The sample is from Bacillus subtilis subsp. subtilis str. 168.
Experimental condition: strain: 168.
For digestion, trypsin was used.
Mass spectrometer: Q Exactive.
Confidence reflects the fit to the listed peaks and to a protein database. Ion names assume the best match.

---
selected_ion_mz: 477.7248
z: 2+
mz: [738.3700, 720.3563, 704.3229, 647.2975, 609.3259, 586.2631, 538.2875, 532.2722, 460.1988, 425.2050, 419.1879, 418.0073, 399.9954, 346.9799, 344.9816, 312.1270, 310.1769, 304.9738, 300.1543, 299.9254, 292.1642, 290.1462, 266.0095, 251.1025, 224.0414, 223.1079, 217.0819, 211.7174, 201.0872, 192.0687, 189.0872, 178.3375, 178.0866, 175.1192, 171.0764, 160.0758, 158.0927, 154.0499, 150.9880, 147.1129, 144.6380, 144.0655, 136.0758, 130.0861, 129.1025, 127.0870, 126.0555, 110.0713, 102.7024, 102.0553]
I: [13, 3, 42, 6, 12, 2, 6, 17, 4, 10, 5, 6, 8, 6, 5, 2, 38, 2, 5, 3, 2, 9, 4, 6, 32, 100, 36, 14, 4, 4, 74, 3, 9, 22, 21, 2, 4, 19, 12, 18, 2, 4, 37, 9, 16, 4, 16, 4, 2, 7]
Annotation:
* 147.1129 = y1 +K
* 310.1769 = y2 +Y
* 425.2050 = y3 +N(deam)
* 538.2875 = y4 +L
* 609.3259 = y5 +A
* 738.3700 = y6 +E
* 217.0819 = b2 +SE
* 129.1025 = y1-H2O
* 130.0861 = y1-NH3
* 292.1642 = y2-H2O
* 720.3563 = y6-H2O
* 189.0872 = a2
* 300.1543 = int ALN(deam)
* 102.0553 = immonium E
* 136.0758 = immonium Y
Peptide: SEEALN(deam)YK [99%]
Precursor mass error: +0.9 ppm
Bond coverage: 6 of 7
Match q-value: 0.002
Taxon: Bacillus subtilis
Order not fixed by the main ion series: S1-E2